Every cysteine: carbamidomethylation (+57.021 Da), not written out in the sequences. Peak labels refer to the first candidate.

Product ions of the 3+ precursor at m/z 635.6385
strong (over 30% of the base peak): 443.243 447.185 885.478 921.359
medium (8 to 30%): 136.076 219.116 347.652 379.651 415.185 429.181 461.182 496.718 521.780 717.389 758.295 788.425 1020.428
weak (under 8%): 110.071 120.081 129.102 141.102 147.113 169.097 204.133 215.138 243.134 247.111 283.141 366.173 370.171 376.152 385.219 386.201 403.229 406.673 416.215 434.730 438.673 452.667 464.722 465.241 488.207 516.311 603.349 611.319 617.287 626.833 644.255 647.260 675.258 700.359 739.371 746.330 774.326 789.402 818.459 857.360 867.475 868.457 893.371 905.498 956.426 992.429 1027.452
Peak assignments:
mz,ion
147.113,y1 +K
403.229,y3 +QQ
516.311,y4 +L
603.349,y5 +S
717.389,y6 +N
788.425,y7 +A
885.478,y8 +P
443.243,y8^2+
247.111,b2 +M(ox)V
376.152,b3 +E
644.255,b5 +MH
758.295,b6 +N
379.651,b6^2+
921.359,b7 +Y
461.182,b7^2+
1020.428,b8 +V
129.102,y1-H2O
385.219,y3-H2O
386.201,y3-NH3
700.359,y6-NH3
867.475,y8-H2O
868.457,y8-NH3
434.730,y8-NH3^2+
857.360,b7-CH4SO
452.667,b7-NH3^2+
956.426,b8-CH4SO
219.116,a2
893.371,a7
992.429,a8
141.102,internal-PA-CO
169.097,internal-PA
283.141,internal-PAN
370.171,internal-PANS
611.319,internal-PANSLQ
110.071,H immonium
136.076,Y immonium
Proposed sequence: M(ox)VEMHNYVPANSLQQK, probability 98%
PTMs: oxidation on M1
Formula: C81H129N23O26S2
Mass error: +0.8 ppm
Backbone bonds with an ion: 12 of 15
Order not shown by the fragments: M1-V2, M4-H5

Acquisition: The sample: run type: standard; material: synthetic tryptic peptide pool. The fragmentation method was HCD, and the measurements were made on Orbitrap Fusion ETD. The peptides are synthetic standards.